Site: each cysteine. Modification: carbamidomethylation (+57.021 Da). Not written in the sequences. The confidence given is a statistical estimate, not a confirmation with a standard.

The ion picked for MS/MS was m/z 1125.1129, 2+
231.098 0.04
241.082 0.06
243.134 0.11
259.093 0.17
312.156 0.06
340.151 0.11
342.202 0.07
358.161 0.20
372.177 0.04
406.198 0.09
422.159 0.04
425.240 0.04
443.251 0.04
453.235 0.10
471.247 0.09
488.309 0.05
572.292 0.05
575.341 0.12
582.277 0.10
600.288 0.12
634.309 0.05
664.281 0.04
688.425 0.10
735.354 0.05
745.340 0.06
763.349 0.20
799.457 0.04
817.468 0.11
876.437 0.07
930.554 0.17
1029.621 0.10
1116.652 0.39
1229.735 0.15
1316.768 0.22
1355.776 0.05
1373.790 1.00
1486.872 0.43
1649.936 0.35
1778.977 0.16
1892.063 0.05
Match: EEVLEYIGSLSVLELSELVK
P(correct): 99%
PTMs: none
Chemical formula: C102H169N21O35
Monoisotopic mass: 2248.2090 Da
Bond coverage: 15 of 19
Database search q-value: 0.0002
Organism: Helicobacter pylori
Order not shown by the fragments: E17-K20
Fragment ions: a2 (231.098), b2-H2O (241.082), internal LE (243.134), b2 (259.093), b3-H2O (340.151), internal EVL (342.202), b3 (358.161), internal LEY (406.198), a4 (443.251), b4-H2O (453.235), b4 (471.247), y4 (488.309), a5 (572.292), y5 (575.341), b5-H2O (582.277), b5 (600.288), y6 (688.425), a6 (735.354), b6-H2O (745.340), b6 (763.349), y7-H2O (799.457), y7 (817.468), b7 (876.437), y8 (930.554), y9 (1029.621), y10 (1116.652), y11 (1229.735), y12 (1316.768), y13-H2O (1355.776), y13 (1373.790), y14 (1486.872), y15 (1649.936), y16 (1778.977), y17 (1892.063)

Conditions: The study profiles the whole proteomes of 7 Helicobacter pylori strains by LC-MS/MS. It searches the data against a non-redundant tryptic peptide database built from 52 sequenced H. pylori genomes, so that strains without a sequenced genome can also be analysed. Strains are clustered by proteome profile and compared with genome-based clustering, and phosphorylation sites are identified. Bacterial cell lysates digested with trypsin, with phosphopeptide analysis; LC-MS/MS on Q Exactive and TripleTOF 5600 instruments. Experimental condition: organism: Helicobacter pylori. The sample was digested using trypsin.